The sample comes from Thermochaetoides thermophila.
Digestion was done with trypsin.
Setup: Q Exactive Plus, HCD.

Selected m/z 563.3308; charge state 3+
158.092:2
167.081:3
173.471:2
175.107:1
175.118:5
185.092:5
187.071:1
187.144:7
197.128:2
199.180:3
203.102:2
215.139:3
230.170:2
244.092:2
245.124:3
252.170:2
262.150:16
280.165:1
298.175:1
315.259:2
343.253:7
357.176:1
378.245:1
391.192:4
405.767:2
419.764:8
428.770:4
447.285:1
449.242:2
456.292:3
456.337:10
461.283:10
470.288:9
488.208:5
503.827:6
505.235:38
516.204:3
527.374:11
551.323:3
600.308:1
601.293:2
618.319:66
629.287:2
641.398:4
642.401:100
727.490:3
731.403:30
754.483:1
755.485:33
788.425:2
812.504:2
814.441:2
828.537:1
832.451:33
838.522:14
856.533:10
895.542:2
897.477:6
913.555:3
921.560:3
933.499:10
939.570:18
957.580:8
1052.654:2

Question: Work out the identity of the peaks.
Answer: b4 = 642.401; y5 = 618.319; y4 = 505.235; b5 = 755.485; y7 = 832.451; y6 = 731.403; b7-H2O = 939.570; y2 = 262.150; b6-H2O = 838.522; b3 = 527.374; y8 = 933.499; b6 = 856.533; b2 = 456.337; b7 = 957.580; b1 = 343.253; int. LT-CO = 187.144; int. TT-H2O = 185.092; y4-NH3 = 488.208; y1 = 175.118; y3 = 391.192; int. LT = 215.139; a5 = 727.490; y2-NH3 = 245.124; y5-NH3 = 601.293; whole tag = 230.170; b8-H2O = 1052.654; y7-H2O = 814.441; int. NE = 244.092; a1 = 315.259; y1-NH3 = 158.092; int. LT-H2O = 197.128; int. TT = 203.102; a6 = 828.537; int. AD = 187.071; int. TT-CO = 175.107; y5-H2O = 600.308; int. INE = 357.176

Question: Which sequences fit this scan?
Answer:
1. [TMT6plex]-IIADLTTLINESR (prob. 99%)

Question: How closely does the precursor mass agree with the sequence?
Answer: The deviation from the calculated m/z of 563.3312 is -0.8 ppm.

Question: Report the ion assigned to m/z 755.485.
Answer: The peak at m/z 755.485 belongs to b5, i.e. the first 5 residues (IIADL), charge 1+.